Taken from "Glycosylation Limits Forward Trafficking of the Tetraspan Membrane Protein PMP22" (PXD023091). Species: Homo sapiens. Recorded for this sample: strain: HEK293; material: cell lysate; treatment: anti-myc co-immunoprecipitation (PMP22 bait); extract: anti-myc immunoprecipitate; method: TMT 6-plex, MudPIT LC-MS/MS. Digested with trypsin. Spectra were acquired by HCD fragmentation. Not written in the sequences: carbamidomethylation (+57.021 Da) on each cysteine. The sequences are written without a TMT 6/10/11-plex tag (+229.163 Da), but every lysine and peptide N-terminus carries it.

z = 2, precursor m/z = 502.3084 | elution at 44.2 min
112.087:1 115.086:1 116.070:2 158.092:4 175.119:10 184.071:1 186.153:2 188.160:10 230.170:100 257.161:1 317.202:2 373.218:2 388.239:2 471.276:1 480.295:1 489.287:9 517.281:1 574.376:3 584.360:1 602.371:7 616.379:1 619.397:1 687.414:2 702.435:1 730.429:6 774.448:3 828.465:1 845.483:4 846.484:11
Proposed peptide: SATLQVR [0.99]
Modified residues: only the fixed ones; Calculated monoisotopic mass: 1002.6025 Da; Cleavages seen: 6 of 6; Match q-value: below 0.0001; Source protein: RNA-binding protein NOB1 (NOB1, Q9ULX3); Measured neutral mass: 1002.602 Da; Order not fixed by the main ion series: none
Identified fragments: 175.119 y1; 616.379 y5; 687.414 y6; 317.202 b1; 388.239 b2; 489.287 b3; 602.371 b4; 730.429 b5; 158.092 y1-NH3; 257.161 y2-NH3; 471.276 b3-H2O; 584.360 b4-H2O; 574.376 a4; 702.435 a5; 112.087 imm R-NH3; 230.170 intact tag